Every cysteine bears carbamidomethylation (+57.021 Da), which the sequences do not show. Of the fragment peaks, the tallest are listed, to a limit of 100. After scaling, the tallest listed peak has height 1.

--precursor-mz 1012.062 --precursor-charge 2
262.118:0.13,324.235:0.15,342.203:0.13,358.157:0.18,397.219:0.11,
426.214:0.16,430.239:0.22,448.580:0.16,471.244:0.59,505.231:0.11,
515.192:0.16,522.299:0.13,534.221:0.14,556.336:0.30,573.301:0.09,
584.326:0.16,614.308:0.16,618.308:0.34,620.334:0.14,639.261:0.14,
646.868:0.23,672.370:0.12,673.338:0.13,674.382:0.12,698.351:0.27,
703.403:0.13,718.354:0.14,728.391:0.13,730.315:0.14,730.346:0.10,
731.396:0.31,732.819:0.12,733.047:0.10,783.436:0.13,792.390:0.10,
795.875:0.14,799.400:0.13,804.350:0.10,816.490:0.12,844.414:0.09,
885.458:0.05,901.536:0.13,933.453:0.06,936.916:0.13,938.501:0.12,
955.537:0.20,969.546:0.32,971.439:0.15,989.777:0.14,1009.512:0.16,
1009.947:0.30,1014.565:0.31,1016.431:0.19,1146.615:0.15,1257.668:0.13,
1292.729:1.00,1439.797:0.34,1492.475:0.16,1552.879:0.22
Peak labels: 1292.729 y11+, 646.868 y11++, 1439.797 y12+, 1552.879 y13+, 358.157 b3+, 471.244 b4+, 584.326 b5+, 731.396 b6+, 938.501 b8-H2O+, 556.336 a5+, 703.403 a6+
Candidate peptides:
1) LDEIIFPQISSFLM(+15.99)LIK (strong)
Mods: oxidation on M14
Theoretical neutral mass: 2022.1111 Da
Intensity explained: 33%

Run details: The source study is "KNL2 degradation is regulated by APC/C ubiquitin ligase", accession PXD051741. Material from Arabidopsis thaliana was analysed. The proteins were cleaved with trypsin. Acquired on maXis.